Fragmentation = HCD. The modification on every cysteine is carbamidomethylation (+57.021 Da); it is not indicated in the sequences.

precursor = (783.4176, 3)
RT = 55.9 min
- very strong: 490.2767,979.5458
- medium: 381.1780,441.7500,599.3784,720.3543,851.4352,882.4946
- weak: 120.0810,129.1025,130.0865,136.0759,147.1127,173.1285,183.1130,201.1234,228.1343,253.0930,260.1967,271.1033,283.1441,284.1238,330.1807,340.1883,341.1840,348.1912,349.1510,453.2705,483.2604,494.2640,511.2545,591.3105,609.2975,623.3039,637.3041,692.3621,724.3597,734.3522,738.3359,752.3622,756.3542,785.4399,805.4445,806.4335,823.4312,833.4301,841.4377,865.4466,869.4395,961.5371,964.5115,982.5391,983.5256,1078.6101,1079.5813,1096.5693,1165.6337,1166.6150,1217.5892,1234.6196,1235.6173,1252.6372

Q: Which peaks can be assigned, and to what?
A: 147.11 is y1+; 260.20 is y2+; 599.38 is y5+; 785.44 is y7+; 882.49 is y8+; 441.75 is y8++; 979.55 is y9+; 490.28 is y9++; 1078.61 is y10+; 201.12 is b2+; 348.19 is b3+; 511.25 is b4+; 756.35 is b7+; 869.44 is b8+; 1096.57 is b10+; 129.10 is y1-H2O+; 130.09 is y1-NH3+; 961.54 is y9-H2O+; 183.11 is b2-H2O+; 330.18 is b3-H2O+; 637.30 is b6-H2O+; 851.44 is b8-H2O+; 964.51 is b9-H2O+; 173.13 is a2+; 483.26 is a4+; 228.13 is int LN; 284.12 is int PGE; 340.19 is int EPL; 381.18 is int PPGE; 453.27 is int PLEI; 494.26 is int PGEPL; 591.31 is int PPGEPL; 623.30 is int PGEPLE; 120.08 is immonium F; 136.08 is immonium Y

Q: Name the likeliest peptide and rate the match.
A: VTFYGSTLLNSSVPPGEPLEIK (confidence 0.99)